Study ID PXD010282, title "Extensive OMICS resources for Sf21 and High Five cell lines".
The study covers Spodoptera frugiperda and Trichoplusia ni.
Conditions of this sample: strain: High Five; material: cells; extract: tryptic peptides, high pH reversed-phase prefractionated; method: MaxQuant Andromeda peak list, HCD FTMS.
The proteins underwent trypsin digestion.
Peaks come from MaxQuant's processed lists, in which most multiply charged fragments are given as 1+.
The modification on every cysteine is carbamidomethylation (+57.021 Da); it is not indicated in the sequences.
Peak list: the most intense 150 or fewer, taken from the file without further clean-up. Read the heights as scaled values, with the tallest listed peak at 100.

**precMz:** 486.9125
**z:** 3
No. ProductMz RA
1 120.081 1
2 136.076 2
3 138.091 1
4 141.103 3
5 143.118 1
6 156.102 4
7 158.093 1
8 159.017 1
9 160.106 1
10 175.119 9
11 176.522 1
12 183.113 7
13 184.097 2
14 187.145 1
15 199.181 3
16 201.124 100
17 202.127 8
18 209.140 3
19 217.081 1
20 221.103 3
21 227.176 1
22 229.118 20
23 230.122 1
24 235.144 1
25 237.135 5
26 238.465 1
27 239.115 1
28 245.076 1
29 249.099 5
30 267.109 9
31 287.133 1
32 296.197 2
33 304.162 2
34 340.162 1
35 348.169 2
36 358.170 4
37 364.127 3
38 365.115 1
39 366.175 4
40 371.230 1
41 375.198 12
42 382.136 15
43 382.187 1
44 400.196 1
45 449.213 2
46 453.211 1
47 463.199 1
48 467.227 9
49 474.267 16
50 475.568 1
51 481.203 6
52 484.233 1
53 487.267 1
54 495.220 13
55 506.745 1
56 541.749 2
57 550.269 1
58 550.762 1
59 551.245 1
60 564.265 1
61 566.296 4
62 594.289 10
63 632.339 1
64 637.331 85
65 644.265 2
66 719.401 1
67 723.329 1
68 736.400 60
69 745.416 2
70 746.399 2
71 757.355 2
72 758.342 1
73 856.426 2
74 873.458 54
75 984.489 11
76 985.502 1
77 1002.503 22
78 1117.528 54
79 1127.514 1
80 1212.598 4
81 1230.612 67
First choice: DLIDEHVYVAER
Confidence: 99%
Could also be: none close
PTMs: none; Formula: C64H99N17O22; Calculated mass: 1457.7151 Da; Share of listed intensity explained: 89%; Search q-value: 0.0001; Organism: Trichoplusia ni
Identified fragments: imm. Y at 136.076, y1-NH3 at 158.093, y1 at 175.119, LI-CO internal at 199.181, a2 at 201.124, a2 iso1 at 202.127, HV-CO internal at 209.140, DE-CO internal at 217.081, LI internal at 227.176, b2 at 229.118, b2 iso1 at 230.122, HV internal at 237.135, EH-CO internal at 239.115, DE internal at 245.076, EH-H2O internal at 249.099, EH internal at 267.109, y2-NH3 at 287.133, y2 at 304.162, EHV-H2O internal at 348.169, y3-NH3 at 358.170, DEH-H2O internal at 364.127, EHV internal at 366.175, y3 at 375.198, DEH internal at 382.136, HVY internal at 400.196, y4 at 474.267, DEHV internal at 481.203, b8-H2O++ at 484.233, IDEH internal at 495.220, y5 at 637.331, b6 at 723.329, y6 at 736.400, y7-NH3 at 856.426, y7 at 873.458, y8-H2O at 984.489, y8 at 1002.503, y9 at 1117.528, y10-H2O at 1212.598, y10 at 1230.612